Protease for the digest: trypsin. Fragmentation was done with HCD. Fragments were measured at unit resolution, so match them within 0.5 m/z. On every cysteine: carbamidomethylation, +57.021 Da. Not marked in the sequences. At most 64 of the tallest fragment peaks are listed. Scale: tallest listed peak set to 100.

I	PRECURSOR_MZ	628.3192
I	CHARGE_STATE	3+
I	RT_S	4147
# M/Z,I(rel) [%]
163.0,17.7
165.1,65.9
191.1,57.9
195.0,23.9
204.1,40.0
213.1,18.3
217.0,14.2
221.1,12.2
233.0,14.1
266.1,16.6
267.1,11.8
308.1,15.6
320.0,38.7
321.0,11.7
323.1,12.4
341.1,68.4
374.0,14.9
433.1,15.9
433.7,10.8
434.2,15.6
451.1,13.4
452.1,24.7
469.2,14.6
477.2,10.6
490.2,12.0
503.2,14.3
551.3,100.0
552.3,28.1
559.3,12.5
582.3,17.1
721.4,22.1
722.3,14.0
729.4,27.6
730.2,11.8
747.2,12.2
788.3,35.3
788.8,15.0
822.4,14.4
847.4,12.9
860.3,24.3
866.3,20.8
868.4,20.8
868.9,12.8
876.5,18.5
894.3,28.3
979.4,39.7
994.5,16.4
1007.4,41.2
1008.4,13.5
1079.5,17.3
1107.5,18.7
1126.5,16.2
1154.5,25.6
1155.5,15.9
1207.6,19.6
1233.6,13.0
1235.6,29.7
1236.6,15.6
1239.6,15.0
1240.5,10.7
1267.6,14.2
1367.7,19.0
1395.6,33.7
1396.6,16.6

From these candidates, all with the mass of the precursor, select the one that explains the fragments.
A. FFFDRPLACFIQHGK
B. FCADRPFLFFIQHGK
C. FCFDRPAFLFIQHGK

It is B, FCADRPFLFFIQHGK.

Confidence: 0.99
Peak assignments: 204.1 is y2+, 308.1 is b2+, 323.1 is y3-H2O+, 341.1 is y3+, 469.2 is y4+, 582.3 is y5+, 729.4 is y6+, 730.2 is y6+ isotope, 747.2 is b6+, 788.3 is y13++, 868.4 is y14++, 876.5 is y7+, 894.3 is b7+, 1007.4 is b8+, 1008.4 is b8+ isotope, 1154.5 is b9+, 1155.5 is b9+ isotope, 1233.6 is y10+